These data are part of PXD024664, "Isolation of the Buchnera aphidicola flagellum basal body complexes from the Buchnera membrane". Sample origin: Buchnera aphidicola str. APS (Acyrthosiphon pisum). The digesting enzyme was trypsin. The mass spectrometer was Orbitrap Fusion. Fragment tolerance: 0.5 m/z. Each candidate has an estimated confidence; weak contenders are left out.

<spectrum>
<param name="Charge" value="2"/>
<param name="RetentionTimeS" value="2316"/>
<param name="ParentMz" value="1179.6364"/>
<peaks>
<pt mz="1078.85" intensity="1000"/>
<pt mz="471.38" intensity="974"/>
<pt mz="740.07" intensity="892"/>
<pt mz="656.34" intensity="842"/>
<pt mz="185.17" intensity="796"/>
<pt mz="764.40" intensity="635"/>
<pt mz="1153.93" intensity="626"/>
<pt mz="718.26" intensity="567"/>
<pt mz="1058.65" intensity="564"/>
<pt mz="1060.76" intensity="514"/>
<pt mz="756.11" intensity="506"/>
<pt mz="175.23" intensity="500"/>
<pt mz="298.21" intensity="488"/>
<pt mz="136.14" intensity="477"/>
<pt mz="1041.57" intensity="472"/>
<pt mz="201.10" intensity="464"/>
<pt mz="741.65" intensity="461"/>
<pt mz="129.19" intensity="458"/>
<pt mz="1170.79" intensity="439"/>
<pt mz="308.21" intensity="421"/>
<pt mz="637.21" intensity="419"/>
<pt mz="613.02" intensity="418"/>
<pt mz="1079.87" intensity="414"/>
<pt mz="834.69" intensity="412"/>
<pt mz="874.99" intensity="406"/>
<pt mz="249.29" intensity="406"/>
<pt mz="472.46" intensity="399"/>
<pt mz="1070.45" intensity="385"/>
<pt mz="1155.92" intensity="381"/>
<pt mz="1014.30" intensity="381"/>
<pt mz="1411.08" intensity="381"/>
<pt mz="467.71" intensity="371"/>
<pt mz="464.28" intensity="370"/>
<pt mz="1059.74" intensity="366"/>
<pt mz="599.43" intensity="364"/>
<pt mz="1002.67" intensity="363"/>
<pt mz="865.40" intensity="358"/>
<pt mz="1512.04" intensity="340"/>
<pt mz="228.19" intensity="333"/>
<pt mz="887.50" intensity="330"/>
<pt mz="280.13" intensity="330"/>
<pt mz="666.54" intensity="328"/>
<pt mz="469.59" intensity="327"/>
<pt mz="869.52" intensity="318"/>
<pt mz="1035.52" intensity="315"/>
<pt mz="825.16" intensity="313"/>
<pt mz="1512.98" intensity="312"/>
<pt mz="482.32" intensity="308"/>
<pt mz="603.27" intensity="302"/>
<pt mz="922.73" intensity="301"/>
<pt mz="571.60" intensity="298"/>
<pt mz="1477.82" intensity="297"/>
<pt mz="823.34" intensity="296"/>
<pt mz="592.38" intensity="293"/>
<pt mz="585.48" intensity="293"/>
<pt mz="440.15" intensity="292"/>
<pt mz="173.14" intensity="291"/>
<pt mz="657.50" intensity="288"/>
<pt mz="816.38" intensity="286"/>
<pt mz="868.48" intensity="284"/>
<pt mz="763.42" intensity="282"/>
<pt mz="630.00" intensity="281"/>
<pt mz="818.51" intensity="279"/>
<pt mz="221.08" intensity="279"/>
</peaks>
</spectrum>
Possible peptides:
- TTPSIIAYTQEGEVLVGQPAKR | good
Error: -0.4 ppm
Intensity explained: 37%
Backbone bonds with an ion: 8 of 21
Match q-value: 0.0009
Residues whose order the peaks leave open: P3-Y8, Q10-E11, G12-V14, L15-V16, P19-R22
Peak annotations:
y(4)	471.38
y(5)	599.43
y(6)	656.34
y(8)	868.48
y(11)	1153.93
y(13)	1411.08
y(14)	1512.04
y(20)++	1078.85
b(2)-H2O	185.17
b(5)-H2O	482.32
b(7)-H2O	666.54
b(10)-H2O	1058.65
a(6)	585.48
y(1) or a(2)	175.23
parent-H2O++	1170.79
imm Y	136.14
y(4) 13C	472.46
y(6) 13C	657.50
b(10)-H2O 13C	1059.74
y(14) 13C	1512.98